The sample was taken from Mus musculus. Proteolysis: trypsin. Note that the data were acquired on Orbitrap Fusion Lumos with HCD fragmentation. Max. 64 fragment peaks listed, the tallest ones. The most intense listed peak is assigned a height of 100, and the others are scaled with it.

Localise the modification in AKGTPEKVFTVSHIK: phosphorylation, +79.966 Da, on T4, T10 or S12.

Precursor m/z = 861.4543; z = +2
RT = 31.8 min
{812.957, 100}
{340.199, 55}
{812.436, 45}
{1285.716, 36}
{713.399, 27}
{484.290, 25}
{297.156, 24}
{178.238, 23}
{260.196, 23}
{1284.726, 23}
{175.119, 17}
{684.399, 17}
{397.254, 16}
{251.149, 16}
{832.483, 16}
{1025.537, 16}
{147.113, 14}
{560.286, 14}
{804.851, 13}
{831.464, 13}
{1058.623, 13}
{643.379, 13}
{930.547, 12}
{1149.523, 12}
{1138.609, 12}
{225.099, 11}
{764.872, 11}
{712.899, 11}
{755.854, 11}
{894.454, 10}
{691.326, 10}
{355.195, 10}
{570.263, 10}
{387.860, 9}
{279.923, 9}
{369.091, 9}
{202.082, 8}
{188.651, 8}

The evidence from y(7)+ at 831.464, y(9)+ at 1058.623 and y(11)+ at 1284.726 fits T4 and not T10. There is a fit between y(4)+ at 484.290, y(7)+ at 831.464 and y(11)+ at 1284.726 and T4, and none between y(4)+ at 484.290, y(7)+ at 831.464 and y(11)+ at 1284.726 and S12. Position of the modification: T4. Written out: AKGT(ph)PEKVFTVSHIK.

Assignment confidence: almost certain, 99%
Peak labels:
mz,ion
147.113,y(1)+
260.196,y(2)+
340.199,b(4)-H3PO4+
355.195,internal-PEK
397.254,y(3)+
484.290,y(4)+
684.399,y(6)+
712.899,y(13)-H3PO4++
831.464,y(7)+
930.547,y(8)+
1058.623,y(9)+
1284.726,y(11)+